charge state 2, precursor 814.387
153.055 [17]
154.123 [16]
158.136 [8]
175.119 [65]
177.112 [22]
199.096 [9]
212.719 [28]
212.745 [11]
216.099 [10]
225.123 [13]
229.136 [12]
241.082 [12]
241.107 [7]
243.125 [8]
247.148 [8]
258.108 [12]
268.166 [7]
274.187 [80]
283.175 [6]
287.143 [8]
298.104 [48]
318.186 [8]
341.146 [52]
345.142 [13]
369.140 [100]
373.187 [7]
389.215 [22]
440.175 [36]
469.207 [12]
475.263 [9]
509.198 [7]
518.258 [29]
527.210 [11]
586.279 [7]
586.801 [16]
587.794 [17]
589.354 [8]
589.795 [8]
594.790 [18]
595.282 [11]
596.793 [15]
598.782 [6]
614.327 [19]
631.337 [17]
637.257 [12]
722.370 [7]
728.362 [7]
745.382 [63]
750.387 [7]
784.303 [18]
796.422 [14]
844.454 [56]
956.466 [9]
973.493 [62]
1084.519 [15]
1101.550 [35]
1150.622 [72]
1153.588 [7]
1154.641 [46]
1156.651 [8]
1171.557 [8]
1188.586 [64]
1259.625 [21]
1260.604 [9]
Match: (-17.03)-QEGAASQEVNIEDVR
Reliability: 99%
PTMs: cyclisation to pyroglutamate on the N-terminus; Formula: C66H106N20O28; Intensity explained: 65%; Observed mass: 1626.759 Da; Order taken from the database: Q1-E2
Annotated peaks: 369.140 -> b4; 274.187 -> y2; 175.119 -> y1; 1188.586 -> y10; 745.382 -> y6; 973.493 -> y8; 844.454 -> y7; 341.146 -> a4; 298.104 -> b3; 440.175 -> b5; 1101.550 -> y9; 518.258 -> y4; 389.215 -> y3; 1259.625 -> y11; 784.303 -> b8; 594.790 -> y10++; 631.337 -> y5; 1084.519 -> y9-NH3; 345.142 -> int(SQE); 637.257 -> b7-H2O; 258.108 -> int(QE); 241.082 -> b2; 527.210 -> b6; 216.099 -> int(SQ); 956.466 -> y8-NH3; 1171.557 -> y10-NH3; 586.279 -> y10-NH3++; 728.362 -> y6-NH3; 509.198 -> b6-H2O

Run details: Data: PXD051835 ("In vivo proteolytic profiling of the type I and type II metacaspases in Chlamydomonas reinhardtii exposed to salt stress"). Source organism: Chlamydomonas reinhardtii. Experimental condition: material: cells; extract: N-terminal peptides enriched by strong cation exchange; mix: wild type (light label) and metacaspase mutant (heavy label). Proteins were cut into peptides with trypsin. The instrument in this experiment was Q Exactive HF; ions were fragmented by HCD.